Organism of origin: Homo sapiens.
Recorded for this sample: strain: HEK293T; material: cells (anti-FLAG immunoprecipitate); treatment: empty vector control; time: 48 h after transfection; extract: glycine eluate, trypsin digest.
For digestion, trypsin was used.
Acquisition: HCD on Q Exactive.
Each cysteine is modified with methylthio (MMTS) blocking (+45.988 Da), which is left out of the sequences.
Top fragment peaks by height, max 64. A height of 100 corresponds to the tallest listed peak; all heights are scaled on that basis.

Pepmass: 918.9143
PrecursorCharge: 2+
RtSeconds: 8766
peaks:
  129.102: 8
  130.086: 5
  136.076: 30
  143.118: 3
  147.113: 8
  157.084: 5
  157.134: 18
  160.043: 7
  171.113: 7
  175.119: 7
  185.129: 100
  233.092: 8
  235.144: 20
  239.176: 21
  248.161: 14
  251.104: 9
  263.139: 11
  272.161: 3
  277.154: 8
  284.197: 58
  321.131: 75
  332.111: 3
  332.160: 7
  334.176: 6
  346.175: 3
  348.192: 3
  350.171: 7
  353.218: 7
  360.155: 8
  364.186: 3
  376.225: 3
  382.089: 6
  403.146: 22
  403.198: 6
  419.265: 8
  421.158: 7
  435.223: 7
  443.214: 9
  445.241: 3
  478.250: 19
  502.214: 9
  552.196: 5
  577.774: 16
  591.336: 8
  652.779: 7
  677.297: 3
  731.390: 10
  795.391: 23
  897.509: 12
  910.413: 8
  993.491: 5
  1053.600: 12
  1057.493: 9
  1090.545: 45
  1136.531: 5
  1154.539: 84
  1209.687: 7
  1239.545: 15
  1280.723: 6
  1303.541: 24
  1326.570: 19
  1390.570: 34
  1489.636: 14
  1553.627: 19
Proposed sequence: IAVYSCPFDGM(ox)ITETK - very high
Chemical formula: C80H125N17O26S3; Monoisotopic mass: 1835.8144 Da; Error: -0.2 ppm; Matched intensity: 72%; Backbone bonds with an ion: 12 of 15; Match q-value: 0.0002; Protein match: T-complex protein 1 subunit theta (CCT8, P50990); Species: Homo sapiens; Precursor neutral mass: 1835.814 Da; Residues the ladder does not order: I1-A2, G10-M11, T13-E14
What each peak is: 129.10 = y1-H2O, 130.09 = y1-NH3, 136.08 = Y immonium, 143.12 = internal AV-CO, 147.11 = y1, 157.13 = a2, 171.11 = internal AV, 185.13 = b2, 233.09 = internal YS-H2O, 235.14 = internal VY-CO, 248.16 = y2, 251.10 = internal YS, 263.14 = internal VY, 284.20 = b3, 332.16 = internal VYS-H2O, 334.18 = internal AVY, 350.17 = internal VYS, 360.16 = internal PFD, 478.25 = y4, 577.77 = y10^2, 591.34 = y5, 677.30 = internal PFDGM(ox)I, 731.39 = y7-CH4SO, 795.39 = y7, 910.41 = y8, 993.49 = y9-CH4SO, 1057.49 = y9, 1090.55 = y10-CH4SO, 1136.53 = y10-H2O, 1154.54 = y10, 1239.55 = y11-CH4SO, 1303.54 = y11, 1326.57 = y12-CH4SO, 1390.57 = y12, 1489.64 = y13-CH4SO, 1553.63 = y13